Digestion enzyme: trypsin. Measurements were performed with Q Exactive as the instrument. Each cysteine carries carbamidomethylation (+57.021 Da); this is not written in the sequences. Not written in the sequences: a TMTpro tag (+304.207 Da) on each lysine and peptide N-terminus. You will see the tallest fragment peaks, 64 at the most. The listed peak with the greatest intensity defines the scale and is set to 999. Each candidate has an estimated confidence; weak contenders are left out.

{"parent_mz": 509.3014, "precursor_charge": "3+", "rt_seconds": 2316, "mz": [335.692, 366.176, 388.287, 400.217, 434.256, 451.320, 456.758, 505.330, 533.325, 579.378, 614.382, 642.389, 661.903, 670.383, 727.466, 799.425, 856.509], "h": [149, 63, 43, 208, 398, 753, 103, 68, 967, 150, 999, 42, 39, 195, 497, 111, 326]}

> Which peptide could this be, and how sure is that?
EVHELYK
Match confidence: firm

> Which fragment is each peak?
451.320 = y1, 614.382 = y2, 727.466 = y3, 856.509 = y4, 434.256 = b1, 533.325 = b2, 670.383 = b3, 335.692 = b3++, 799.425 = b4, 400.217 = b4++, 456.758 = b5++, 505.330 = a2, 642.389 = a3, 366.176 = VHE internal